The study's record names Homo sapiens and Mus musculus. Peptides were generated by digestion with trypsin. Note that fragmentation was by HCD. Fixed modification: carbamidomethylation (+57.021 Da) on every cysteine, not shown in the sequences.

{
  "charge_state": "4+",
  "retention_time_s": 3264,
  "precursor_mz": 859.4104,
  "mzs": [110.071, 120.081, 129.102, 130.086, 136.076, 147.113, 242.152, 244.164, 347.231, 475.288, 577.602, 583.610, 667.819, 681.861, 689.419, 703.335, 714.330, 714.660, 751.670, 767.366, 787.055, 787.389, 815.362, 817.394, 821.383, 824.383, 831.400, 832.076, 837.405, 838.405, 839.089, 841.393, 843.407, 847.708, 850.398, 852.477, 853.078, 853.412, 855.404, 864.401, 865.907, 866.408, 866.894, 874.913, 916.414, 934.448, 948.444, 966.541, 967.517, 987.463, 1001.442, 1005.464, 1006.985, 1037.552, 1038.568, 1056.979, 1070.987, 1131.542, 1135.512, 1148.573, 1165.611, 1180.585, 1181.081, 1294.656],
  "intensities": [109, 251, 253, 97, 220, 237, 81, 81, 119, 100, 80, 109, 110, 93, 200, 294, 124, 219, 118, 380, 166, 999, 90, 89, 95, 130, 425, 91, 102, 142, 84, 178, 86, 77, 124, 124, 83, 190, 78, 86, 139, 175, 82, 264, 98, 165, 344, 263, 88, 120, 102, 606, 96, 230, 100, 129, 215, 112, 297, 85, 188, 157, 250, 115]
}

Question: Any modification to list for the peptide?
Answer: No, nothing to report.

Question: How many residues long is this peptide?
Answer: Residues: 28.

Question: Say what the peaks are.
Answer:
120.081,immonium F
129.102,y(1)-H2O
130.086,y(1)-NH3
136.076,immonium Y
147.113,y(1)
242.152,internal-IQ
347.231,y(3)
475.288,y(4)
583.610,b(14)+++
667.819,b(10)++
689.419,y(6)
703.335,b(11)++
714.330,b(17)+++
714.660,b(17)+++ isotope
767.366,b(12)++
831.400,b(13)++
852.477,y(7)
865.907,b(14)-H2O++
866.408,b(14)-NH3++
874.913,b(14)++
948.444,b(15)++
966.541,y(8)
987.463,b(24)+++
1005.464,b(16)++
1006.985,y(17)-NH3++
1037.552,y(9)
1070.987,b(17)++
1135.512,b(18)++
1165.611,y(10)
1294.656,y(11)

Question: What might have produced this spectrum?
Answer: RMYEQQRDNLAQQSFNMEQANYTIQSLK
Match confidence: almost certain, 99%

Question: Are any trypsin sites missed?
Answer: The missed-cleavage count is 2, with no cut after R1 and R7.

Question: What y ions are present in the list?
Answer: y1, y3, y4, y6, y7, y8, y9, y10 and y11.

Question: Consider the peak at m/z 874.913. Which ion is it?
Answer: Peak m/z 874.913 -> b(14)++: the first 14 residues (RMYEQQRDNLAQQS), charge 2+.